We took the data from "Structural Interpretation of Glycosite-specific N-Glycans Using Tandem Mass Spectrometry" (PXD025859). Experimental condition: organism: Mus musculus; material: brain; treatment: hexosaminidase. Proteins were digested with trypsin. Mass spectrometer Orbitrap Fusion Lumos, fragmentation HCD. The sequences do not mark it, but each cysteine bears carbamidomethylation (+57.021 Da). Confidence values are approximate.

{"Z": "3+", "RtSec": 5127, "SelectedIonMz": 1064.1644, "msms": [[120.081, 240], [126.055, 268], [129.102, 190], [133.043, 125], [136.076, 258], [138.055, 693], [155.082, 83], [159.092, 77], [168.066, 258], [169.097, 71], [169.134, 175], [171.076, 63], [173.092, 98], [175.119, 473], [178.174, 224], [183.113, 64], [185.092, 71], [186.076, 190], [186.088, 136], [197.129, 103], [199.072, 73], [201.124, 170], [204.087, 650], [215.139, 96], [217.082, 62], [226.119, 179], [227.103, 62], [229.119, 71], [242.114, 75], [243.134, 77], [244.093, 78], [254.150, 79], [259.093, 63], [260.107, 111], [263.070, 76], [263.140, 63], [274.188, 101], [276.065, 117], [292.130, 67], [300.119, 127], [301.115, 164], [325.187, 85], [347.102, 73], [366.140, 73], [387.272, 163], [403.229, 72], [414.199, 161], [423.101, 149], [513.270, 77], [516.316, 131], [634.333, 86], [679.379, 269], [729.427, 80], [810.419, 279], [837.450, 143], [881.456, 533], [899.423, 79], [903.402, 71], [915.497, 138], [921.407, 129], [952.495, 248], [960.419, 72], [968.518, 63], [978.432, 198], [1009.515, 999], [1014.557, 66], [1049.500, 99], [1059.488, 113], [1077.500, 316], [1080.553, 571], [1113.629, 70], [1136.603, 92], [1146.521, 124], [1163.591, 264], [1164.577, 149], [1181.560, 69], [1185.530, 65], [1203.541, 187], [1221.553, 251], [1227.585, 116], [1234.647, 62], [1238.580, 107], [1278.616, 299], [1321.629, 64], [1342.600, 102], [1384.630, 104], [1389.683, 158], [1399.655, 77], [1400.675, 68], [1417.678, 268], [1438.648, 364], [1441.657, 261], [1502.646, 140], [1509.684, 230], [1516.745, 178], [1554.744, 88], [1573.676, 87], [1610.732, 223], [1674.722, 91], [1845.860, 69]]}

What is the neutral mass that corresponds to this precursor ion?
M = (m/z − 1.00728) × 3 = 3189.471 Da.

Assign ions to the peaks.
175.119 = y1 +R, 274.188 = y2 +V, 387.272 = y3 +L, 516.316 = y4 +E, 679.379 = y5 +Y, 810.419 = y6 +M, 881.456 = y7 +A, 952.495 = y8 +A, 1009.515 = y9 +G, 1080.553 = y10 +A, 1227.585 = y11 +M(ox), 1502.646 = y13 +CD, 1573.676 = y14 +A, 1674.722 = y15 +T, 217.082 = b2 +ES, 921.407 = b8, 978.432 = b9 +G, 1077.500 = b10 +V, 1221.553 = b12 +SG, 1417.678 = b14 +PV, 1516.745 = b15 +V, 1163.591 = y11-CH4SO, 1278.616 = y12-CH4SO, 1438.648 = y13-CH4SO, 1509.684 = y14-CH4SO, 1610.732 = y15-CH4SO, 199.072 = b2-H2O, 300.119 = b3-H2O, 903.402 = b8-H2O, 960.419 = b9-H2O, 1059.488 = b10-H2O, 1146.521 = b11-H2O, 1203.541 = b12-H2O, 1399.655 = b14-H2O, 1049.500 = a10, 1389.683 = a14, 155.082 = internal GP, 169.134 = internal PV-CO, 173.092 = internal TA, 183.113 = internal VT-H2O, 197.129 = internal PV, 201.124 = internal VT, 215.139 = internal EL-CO, 242.114 = internal SGP, 243.134 = internal EL, 254.150 = internal GPV, 263.070 = internal DM(ox), 263.140 = internal YV, 276.065 = internal CD, 347.102 = internal ACD, 423.101 = internal CDM(ox), 120.081 = Imm-F, 133.043 = Imm-C(cam), 136.076 = Imm-Y

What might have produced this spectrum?
ESTFGYVHGVSGPVVTACDM(ox)AGAAMYELVR (very strong, 99%)